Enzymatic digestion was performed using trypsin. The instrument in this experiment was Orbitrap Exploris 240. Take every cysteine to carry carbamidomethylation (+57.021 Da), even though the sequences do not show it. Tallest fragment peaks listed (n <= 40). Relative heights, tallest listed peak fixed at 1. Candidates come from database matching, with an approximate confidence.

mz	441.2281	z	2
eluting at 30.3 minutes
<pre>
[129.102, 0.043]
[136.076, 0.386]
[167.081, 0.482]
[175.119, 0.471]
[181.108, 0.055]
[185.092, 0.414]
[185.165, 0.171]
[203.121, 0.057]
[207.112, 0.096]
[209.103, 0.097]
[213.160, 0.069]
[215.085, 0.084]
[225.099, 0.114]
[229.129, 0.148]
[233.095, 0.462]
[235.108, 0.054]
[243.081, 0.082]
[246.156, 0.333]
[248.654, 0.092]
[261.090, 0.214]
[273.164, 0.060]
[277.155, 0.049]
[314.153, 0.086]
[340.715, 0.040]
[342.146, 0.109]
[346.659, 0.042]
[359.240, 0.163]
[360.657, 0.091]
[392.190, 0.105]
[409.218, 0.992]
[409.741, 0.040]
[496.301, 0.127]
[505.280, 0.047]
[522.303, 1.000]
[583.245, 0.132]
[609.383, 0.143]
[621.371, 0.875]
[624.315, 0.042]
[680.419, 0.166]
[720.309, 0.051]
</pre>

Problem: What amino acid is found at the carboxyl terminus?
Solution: Arginine, i.e. R.

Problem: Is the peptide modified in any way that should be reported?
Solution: Nope.

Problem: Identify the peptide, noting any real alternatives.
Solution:
* EMVIYAR [0.90]

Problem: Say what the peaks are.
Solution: 136.076: imm Y, 175.119: y1, 185.165: internal VI-CO, 207.112: internal YA-CO, 213.160: internal VI, 229.129: y2-NH3, 233.095: a2, 235.108: internal YA, 243.081: b2-H2O, 246.156: y2, 261.090: b2, 277.155: internal IY, 342.146: b3-H2O, 392.190: y3-NH3, 409.218: y3, 505.280: y4-NH3, 522.303: y4, 621.371: y5
Likely also present: HSGVSDHYAENDAHALHLAR (5+, m/z 440.81): 225.099: b2, 359.240: y3, 496.301: y4, 583.245: b6, 609.383: y5, 680.419: y6, 720.309: b7